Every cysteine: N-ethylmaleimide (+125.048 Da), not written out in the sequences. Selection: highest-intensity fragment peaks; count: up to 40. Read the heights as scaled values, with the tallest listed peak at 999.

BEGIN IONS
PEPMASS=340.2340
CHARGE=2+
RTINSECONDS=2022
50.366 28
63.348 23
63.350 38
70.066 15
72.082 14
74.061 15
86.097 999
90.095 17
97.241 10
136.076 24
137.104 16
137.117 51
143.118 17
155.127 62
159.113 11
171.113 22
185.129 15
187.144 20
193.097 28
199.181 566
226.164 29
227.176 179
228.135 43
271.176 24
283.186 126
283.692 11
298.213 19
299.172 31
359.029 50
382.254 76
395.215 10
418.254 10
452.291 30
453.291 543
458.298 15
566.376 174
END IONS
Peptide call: LLAVGAK(+8) (99%)
Mods: a heavy SILAC label on K7
Calculated mass: 678.4520 Da
Intensity explained: 89%
Backbone bonds with an ion: 6 of 6
Precursor neutral mass: 678.453 Da
Marked peaks:
86.10: immonium L/I
199.18: a2+
453.29: y5+
227.18: b2+
566.38: y6+
283.19: y3+
382.25: y4+
155.13: y1+
137.12: y1-H2O+
228.14: internal-AVG
299.17: internal-AVGA
226.16: y2+
171.11: internal-AV
298.21: b3+
143.12: internal-AV-CO
185.13: internal-LA
72.08: immonium V
283.69: y6++

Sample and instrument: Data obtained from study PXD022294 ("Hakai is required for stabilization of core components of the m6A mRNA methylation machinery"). The sample under study is from Drosophila melanogaster. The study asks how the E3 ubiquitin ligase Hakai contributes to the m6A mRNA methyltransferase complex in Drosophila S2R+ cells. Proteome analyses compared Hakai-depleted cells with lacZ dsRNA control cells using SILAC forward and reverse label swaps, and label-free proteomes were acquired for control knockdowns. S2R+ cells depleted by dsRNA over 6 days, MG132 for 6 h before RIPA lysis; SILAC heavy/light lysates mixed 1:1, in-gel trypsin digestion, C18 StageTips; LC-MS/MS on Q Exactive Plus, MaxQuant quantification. Recorded for this sample: strain: S2R+; material: cells; silac mix: Hakai knockdown (heavy) vs lacZ control knockdown (light), forward. Proteins were digested with trypsin. The instrument in this experiment was Q Exactive Plus; ions were fragmented by HCD.